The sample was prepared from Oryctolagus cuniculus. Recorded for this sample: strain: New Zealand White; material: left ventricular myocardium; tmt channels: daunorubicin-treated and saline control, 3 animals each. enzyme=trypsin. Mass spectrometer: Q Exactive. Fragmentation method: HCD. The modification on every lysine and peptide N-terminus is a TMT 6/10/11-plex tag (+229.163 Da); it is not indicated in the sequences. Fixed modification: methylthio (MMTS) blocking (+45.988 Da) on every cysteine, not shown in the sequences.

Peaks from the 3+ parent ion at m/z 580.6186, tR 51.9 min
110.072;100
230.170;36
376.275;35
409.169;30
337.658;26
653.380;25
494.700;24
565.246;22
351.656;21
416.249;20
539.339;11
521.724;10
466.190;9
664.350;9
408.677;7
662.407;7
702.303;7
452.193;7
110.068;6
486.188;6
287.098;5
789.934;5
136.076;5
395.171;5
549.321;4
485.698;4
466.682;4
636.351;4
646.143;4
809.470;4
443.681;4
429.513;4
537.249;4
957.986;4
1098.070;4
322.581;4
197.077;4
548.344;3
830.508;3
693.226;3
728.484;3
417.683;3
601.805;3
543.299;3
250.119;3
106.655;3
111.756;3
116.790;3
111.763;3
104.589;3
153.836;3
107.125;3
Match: WCHDNGVNYK [firm]
Chemical formula: C71[13C]8H116N18[15N]2O20S2
Monoisotopic mass: 1738.8325 Da
Precursor mass error: +0.8 ppm
Matched intensity: 70%
Measured neutral mass: 1738.834 Da
Order not shown by the fragments: none
Fragment annotation:
110.072;100 imm. H
230.170;36 intact tag
376.275;35 y1+
409.169;30 b4++
337.658;26 ?
653.380;25 y3+
494.700;24 b6++
565.246;22 b2+
351.656;21 b3++
416.249;20 b1+
539.339;11 y2+
521.724;10 ?
466.190;9 b5++
664.350;9 ?
408.677;7 ?
662.407;7 ?
702.303;7 b3+
452.193;7 ?
110.068;6 ?
486.188;6 b6-NH3++
287.098;5 internal DNG
789.934;5 ?
136.076;5 imm. Y
395.171;5 ?
549.321;4 ?
485.698;4 b6-H2O++
466.682;4 ?
636.351;4 y3-NH3+
646.143;4 ?
809.470;4 y5+
443.681;4 ?
429.513;4 ?
537.249;4 a2+
957.986;4 ?
1098.070;4 ?
322.581;4 ?
197.077;4 ?
548.344;3 ?
830.508;3 ?
693.226;3 ?
728.484;3 ?
417.683;3 ?
601.805;3 ?
543.299;3 ?
250.119;3 ?
106.655;3 ?
111.756;3 ?
116.790;3 ?
111.763;3 ?
104.589;3 ?
153.836;3 ?
107.125;3 ?